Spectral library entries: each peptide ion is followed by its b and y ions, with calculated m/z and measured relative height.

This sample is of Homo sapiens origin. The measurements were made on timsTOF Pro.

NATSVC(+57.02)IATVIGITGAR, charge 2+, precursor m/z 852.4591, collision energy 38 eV
287.14 Th / 448 <b(3)+>
303.18 Th / 276 <y(3)+>
374.17 Th / 441 <b(4)+>
404.23 Th / 441 <y(4)+>
473.24 Th / 544 <b(5)+>
517.31 Th / 351 <y(5)+>
574.33 Th / 999 <y(6)+>
633.27 Th / 510 <b(6)+>
687.41 Th / 606 <y(7)+>
746.35 Th / 62 <b(7)+>
786.48 Th / 455 <y(8)+>
817.39 Th / 344 <b(8)+>
887.53 Th / 717 <y(9)+>
918.43 Th / 517 <b(9)+>
958.57 Th / 503 <y(10)+>
1017.50 Th / 296 <b(10)+>
1071.65 Th / 62 <y(11)+>
1130.59 Th / 248 <b(11)+>
1231.68 Th / 282 <y(12)+>
1330.75 Th / 310 <y(13)+>
1417.78 Th / 145 <y(14)+>

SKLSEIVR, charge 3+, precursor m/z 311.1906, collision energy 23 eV
274.19 Th / 421 <y(2)+>
329.22 Th / 346 <b(3)+>
387.27 Th / 999 <y(3)+>
416.25 Th / 388 <b(4)+>
516.31 Th / 142 <y(4)+>
603.35 Th / 294 <y(5)+>
716.43 Th / 303 <y(6)+>

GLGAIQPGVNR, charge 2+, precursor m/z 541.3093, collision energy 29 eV
228.13 Th / 155 <b(3)+>
289.16 Th / 142 <y(2)+>
299.17 Th / 163 <b(4)+>
412.26 Th / 220 <b(5)+>
445.25 Th / 252 <y(4)+>
540.31 Th / 129 <b(6)+>
542.30 Th / 999 <y(5)+>
637.37 Th / 142 <b(7)+>
670.36 Th / 622 <y(6)+>
783.45 Th / 286 <y(7)+>
854.48 Th / 63 <y(8)+>
911.51 Th / 182 <y(9)+>

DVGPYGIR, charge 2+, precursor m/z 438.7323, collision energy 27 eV
272.12 Th / 100 <b(3)+>
288.20 Th / 166 <y(2)+>
345.22 Th / 160 <y(3)+>
508.29 Th / 173 <y(4)+>
589.26 Th / 105 <b(6)+>
605.34 Th / 209 <y(5)+>
662.36 Th / 999 <y(6)+>
702.35 Th / 115 <b(7)+>

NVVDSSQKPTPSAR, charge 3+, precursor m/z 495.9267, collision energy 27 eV
314.67 Th / 999 <y(6)++>
430.24 Th / 999 <y(4)+>
442.75 Th / 794 <y(8)++>
486.27 Th / 547 <y(9)++>
529.78 Th / 759 <y(10)++>
531.29 Th / 500 <y(5)+>
587.30 Th / 540 <y(11)++>
628.34 Th / 753 <y(6)+>
636.83 Th / 643 <y(12)++>
756.44 Th / 445 <y(7)+>
884.49 Th / 459 <y(8)+>